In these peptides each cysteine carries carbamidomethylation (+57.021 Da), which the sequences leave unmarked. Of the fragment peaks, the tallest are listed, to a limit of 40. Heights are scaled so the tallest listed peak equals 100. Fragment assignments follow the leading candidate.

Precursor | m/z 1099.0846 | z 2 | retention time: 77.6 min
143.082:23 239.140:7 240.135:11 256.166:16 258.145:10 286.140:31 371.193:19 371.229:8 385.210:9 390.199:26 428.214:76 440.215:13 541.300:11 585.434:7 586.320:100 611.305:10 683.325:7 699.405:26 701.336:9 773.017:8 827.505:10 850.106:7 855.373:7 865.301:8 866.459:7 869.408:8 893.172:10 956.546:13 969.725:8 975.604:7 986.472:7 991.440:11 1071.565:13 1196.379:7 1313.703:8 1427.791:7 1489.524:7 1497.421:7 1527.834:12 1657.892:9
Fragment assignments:
  143.082 b1
  256.166 b2
  258.145 y2-18
  286.140 IDG internal
  371.193 b3
  371.229 LEK internal
  390.199 y3
  428.214 b4
  440.215 PVNE internal
  541.300 b5
  586.320 y5
  699.405 y6
  827.505 y7
  866.459 b8-18
  956.546 y8
  1313.703 y11
  1527.834 y13
Proposed peptides:
- [+43.0058]-VIDGLETLDELEKLPVNEK (99%)
Chemical formula: C96H161N23O35
Precursor error: +1.0 ppm
Bonds covered: 12 of 18
Species: Homo sapiens
Precursor neutral mass: 2196.155 Da

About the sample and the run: Species sampled: Homo sapiens. Recorded for this sample: clinical group: histologically normal; time: fetal; material: ovary; extract: basic reversed-phase peptide fractionation; method: basic reversed-phase fractionation, LTQ Orbitrap Elite; fraction: 08. The protein sample was treated with trypsin for digestion. The fragments were produced by HCD.